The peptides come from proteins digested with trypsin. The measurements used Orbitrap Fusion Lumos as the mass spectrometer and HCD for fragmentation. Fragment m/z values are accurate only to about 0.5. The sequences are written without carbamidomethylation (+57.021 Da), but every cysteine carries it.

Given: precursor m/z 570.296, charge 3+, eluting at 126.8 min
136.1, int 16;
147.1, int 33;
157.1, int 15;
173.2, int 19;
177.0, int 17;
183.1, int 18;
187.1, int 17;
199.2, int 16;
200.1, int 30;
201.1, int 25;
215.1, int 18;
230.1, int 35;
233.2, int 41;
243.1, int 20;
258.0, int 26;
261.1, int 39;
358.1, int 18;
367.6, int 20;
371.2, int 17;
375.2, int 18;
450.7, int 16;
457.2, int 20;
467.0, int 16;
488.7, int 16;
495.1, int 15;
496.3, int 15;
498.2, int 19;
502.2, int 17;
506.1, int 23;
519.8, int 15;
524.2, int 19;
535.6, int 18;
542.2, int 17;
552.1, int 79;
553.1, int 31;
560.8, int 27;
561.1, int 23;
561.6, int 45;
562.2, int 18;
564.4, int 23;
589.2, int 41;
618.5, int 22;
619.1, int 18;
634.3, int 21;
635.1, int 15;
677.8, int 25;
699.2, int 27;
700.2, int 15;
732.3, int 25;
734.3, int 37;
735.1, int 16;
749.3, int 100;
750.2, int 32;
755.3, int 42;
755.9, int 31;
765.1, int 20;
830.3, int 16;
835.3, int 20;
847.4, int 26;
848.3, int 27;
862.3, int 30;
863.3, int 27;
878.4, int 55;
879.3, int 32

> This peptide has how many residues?
A total of 14 residues.

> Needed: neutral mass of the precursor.
1707.866 Da, i.e. (m/z − 1.00728) × 3.

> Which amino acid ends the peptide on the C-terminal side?
Lysine (K)

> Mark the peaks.
mz,ion
147.1,y1 +K
261.1,y2 +N
502.2,y4 +LQ
589.2,y5 +S
749.3,y6 +C
375.2,y6^2
862.3,y7 +L
488.7,y8^2 +L
552.1,y9^2 +Q
243.1,b2 +NQ
734.3,b6
847.4,b7 +L
560.8,b9^2 +LC
371.2,y3-H2O
732.3,y6-NH3
215.1,a2
564.4,precursor-H2O^3
136.1,imm. Y
750.2,y6 iso1

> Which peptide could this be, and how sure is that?
NQSYLQLLCSLQNK (99%)

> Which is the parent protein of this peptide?
Outer kinetochore KNL1 complex subunit ZWINT (Zwint, Q9CQU5), residues 214 to 227.